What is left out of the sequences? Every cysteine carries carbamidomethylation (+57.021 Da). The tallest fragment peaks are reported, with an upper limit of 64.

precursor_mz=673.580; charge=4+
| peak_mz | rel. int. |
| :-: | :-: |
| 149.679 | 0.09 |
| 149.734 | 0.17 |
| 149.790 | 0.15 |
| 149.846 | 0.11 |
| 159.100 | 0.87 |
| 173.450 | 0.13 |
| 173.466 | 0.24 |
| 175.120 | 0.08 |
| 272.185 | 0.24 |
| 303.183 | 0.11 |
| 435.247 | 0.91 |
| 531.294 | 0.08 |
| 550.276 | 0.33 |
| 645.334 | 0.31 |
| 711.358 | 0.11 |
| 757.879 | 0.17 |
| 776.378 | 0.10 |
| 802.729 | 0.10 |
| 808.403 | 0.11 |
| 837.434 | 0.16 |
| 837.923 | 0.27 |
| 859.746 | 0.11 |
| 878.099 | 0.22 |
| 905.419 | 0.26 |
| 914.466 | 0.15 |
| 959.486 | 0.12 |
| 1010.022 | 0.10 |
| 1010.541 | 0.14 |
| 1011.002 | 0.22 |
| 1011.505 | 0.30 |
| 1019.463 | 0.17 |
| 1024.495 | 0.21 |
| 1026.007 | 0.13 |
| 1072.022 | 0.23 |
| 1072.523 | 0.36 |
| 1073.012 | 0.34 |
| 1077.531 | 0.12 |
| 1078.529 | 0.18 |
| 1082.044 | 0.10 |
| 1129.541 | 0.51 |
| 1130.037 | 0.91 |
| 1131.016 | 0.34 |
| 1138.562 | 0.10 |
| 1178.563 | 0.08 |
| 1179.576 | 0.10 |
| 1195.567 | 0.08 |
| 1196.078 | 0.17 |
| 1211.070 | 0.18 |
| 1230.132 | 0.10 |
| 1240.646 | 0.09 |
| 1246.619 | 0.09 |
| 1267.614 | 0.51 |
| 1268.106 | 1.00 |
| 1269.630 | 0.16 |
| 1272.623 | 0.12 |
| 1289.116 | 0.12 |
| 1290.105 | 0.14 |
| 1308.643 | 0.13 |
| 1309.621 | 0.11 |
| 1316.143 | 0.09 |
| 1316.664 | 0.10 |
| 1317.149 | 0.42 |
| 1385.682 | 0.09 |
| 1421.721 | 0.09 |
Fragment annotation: z1 159.100 | y1 175.120 | z2 272.185 | c2 303.183 | z3 435.247 | c4 531.294 | z4 550.276 | c5 645.334 | c12 2+ 757.879 | c6 776.378 | c13 2+ 808.403 | z13 2+ 837.434 | c7 905.419 | z7 914.466 | c8 1019.463 | z16 2+ 1024.495 | c17 2+ 1072.022 | c17 2+ 13C 1072.523 | z8 1077.531 | z8+H 1078.529 | c18 2+ 1129.541 | c18 2+ 13C 1130.037 | z9 1178.563 | z9+H 1179.576 | z19 2+ 1195.567 | z19 2+ 13C 1196.078 | c19 2+ 1211.070 | c20 2+ 1267.614 | c20 2+ 13C 1268.106 | c10 1272.623 | c11 1385.682
Likeliest peptide: VWDLNMENRPIETYQVHDYLR
Probability: 0.99
Other possibilities: none in contention
PTMs: none; Calculated monoisotopic mass: 2690.2911 Da; Matched intensity: 63%; Backbone bonds with an ion: 15 of 20; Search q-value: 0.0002; Taxon: Mus musculus; Order taken from the database: V1-W2, D3-L4, R9-P10, Q15-H17

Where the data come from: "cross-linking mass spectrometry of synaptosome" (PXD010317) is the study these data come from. The biological source of the sample is Mus musculus. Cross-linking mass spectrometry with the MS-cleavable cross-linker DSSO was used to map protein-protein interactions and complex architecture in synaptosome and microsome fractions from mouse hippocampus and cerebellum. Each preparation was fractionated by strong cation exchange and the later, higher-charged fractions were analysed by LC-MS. Conditions of this sample: run type: fraction series; strain: C57BL/6; material: hippocampus; extract: synaptosome fraction; treatment: DSSO cross-linking; fraction: SCX fraction 18. Digestion enzyme: trypsin. Which instrument and fragmentation? LTQ Orbitrap Elite and ETD.